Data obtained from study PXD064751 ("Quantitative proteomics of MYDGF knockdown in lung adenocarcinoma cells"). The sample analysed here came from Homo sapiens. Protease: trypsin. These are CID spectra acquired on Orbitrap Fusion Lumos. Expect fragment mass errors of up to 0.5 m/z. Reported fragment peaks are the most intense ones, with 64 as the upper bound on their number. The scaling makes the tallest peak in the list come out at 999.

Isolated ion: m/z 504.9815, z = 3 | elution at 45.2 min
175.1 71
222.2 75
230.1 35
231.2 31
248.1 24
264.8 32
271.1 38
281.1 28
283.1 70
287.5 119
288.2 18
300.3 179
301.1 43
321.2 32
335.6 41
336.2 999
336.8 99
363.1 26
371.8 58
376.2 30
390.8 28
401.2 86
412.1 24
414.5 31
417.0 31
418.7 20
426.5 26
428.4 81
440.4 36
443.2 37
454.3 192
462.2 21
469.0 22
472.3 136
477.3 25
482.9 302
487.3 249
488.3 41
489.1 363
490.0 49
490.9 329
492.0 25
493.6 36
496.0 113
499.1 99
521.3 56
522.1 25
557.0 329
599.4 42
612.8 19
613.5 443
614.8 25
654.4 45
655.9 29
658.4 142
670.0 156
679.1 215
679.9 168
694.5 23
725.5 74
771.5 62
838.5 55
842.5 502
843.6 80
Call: (+229.16)-GRLDALWALLR
P(correct): 0.99
Not ruled out: none close
Modified residues: a TMT 6/10/11-plex tag on the N-terminus | Chemical formula: C67[13C]4H118N19[15N]O16 | Calculated mass: 1511.9139 Da | Cleavages seen: 7 of 10 | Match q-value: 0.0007 | Observed mass: 1511.923 Da
Fragment annotation: 175.1 y1, 288.2 y2, 401.2 y3, 472.3 y4, 658.4 y5, 771.5 y6, 842.5 y7, 336.2 b4++, 371.8 b5++, 428.4 b6++, 521.3 b7++, 557.0 b8++, 613.5 b9++, 670.0 b10++, 271.1 y2-NH3, 454.3 y4-H2O, 654.4 b4-NH3, 499.1 parent-H2O+++, 843.6 y7 M+1